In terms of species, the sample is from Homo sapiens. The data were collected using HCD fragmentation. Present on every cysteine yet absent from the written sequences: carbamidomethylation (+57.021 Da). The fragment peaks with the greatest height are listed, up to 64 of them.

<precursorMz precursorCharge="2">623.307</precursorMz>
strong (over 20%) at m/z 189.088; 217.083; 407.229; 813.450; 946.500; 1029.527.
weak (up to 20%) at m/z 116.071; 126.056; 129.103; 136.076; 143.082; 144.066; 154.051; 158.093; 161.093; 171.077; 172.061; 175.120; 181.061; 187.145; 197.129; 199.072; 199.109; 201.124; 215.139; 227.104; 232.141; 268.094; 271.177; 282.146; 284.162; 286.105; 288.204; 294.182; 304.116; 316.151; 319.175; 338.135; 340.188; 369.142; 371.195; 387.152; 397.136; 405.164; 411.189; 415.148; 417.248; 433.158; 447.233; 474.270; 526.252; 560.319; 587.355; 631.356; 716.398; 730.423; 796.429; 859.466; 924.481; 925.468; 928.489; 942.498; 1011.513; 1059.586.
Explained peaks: y1 +R 175.120, y2 +I 288.204, y3 +E 417.248, y4 +G 474.270, y5 +L 587.355, y5++ 294.182, y6 +E 716.398, y7 +P 813.450, y7++ 407.229, y8 +E 942.498, y9 +S 1029.527, b2 +SE 217.083, b3 +S 304.116, b4 +E 433.158, y1-NH3 158.093, y2-NH3 271.177, y7-NH3 796.429, y8-H2O 924.481, y8-NH3 925.468, y9-H2O 1011.513, b2-H2O 199.072, b3-H2O 286.105, b4-H2O 415.148, a2 189.088, a4 405.164, internal-EP-CO 199.109, internal-EP 227.104, internal-PEL 340.188, internal-PELGE 526.252
Peptide matches:
- SESEPELGEIR	0.99
Modifications: none
Chemical formula: C51H84N14O22
Share of listed intensity explained: 72%
Bond coverage: 9 of 10